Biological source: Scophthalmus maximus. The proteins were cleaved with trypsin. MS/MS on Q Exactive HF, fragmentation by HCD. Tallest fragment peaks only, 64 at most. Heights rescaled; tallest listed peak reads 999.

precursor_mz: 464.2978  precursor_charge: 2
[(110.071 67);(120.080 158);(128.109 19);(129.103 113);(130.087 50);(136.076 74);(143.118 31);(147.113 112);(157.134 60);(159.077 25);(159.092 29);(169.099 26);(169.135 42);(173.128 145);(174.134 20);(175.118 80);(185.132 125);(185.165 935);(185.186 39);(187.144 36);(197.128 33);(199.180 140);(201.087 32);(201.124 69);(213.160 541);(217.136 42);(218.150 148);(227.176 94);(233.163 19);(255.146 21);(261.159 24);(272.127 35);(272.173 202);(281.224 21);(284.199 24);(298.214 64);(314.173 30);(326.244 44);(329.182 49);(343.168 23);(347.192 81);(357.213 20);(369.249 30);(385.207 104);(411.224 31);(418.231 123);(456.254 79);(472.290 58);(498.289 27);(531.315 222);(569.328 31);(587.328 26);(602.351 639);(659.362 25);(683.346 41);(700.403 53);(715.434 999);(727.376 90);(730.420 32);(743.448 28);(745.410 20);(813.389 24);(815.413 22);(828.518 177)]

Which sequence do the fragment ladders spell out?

The precursor ion (m/z 464.2978, charge 2+) has a neutral mass of 926.581 Da.

In the y series, reading runs from the C-terminus and begins at water plus a proton (19.018):
y1 147.113: +128.095 = K
y2 218.150: +71.037 = A
y3 347.192: +129.042 = E
y4 418.231: +71.039 = A
y5 531.315: +113.084 = L/I
y6 602.351: +71.036 = A
y7 715.434: +113.083 = L/I
y8 828.518: +113.084 = L/I
What remains between the final y ion and the whole peptide (MH+)? 99.07 = V

b series, N-terminal residue first, counted from a proton (1.007):
b2 213.160: +212.153 = maybe L/I + V; order not shown
b3 326.244: +113.084 = L/I

So the match is VLIALAEAK, and its mass works out to 926.580 Da. Note that the steps do not separate L from I.

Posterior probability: 0.99
Annotated peaks: 715.434 [y7], 185.165 [a2], 602.351 [y6], 213.160 [b2], 531.315 [y5], 828.518 [y8], 218.150 [y2], 199.180 [int. LI-CO], 418.231 [y4], 129.103 [y1-H2O], 147.113 [y1], 385.207 [int. ALAE], 227.176 [int. LI], 347.192 [y3], 201.124 [y2-NH3], 298.214 [int. LIA], 130.087 [y1-NH3], 329.182 [y3-H2O], 326.244 [b3], 201.087 [int. AE], 369.249 [int. IALA], 314.173 [int. LAE]